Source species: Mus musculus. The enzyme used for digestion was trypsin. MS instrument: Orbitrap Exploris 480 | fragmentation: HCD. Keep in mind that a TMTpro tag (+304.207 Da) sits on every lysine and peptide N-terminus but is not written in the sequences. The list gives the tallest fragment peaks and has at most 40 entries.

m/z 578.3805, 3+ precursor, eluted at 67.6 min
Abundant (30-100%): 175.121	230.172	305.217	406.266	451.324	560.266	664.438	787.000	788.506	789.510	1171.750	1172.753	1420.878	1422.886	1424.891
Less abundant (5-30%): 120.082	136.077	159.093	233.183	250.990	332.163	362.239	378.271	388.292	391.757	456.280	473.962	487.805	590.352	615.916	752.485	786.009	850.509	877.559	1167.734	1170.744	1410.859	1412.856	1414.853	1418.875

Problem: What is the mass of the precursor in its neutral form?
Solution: The expression (m/z − 1.00728) × 3 evaluates to 1732.120 Da.

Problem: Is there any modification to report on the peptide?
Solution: Nope.

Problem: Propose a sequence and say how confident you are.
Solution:
  TPSFLKK [0.98]

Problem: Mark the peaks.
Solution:
- 451.32: y1
- 615.92: y5²⁺
- 664.44: y6²⁺
- 406.27: b1
- 590.35: b3
- 850.51: b5
- 378.27: a1
- 332.16: int PSF
- 877.56: int PSFLK
- 120.08: immonium F
- 305.22: cleaved tag

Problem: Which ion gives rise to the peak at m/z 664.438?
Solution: The ion y6²⁺ gives the peak at m/z 664.438; it corresponds to the last 6 residues (PSFLKK), charge 2+.

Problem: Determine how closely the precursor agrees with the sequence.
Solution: Calculated m/z 578.3762 implies an error of +7.4 ppm.

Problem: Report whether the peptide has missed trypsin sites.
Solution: The count is 1, after K6.

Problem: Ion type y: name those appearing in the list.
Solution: y1, y5 and y6.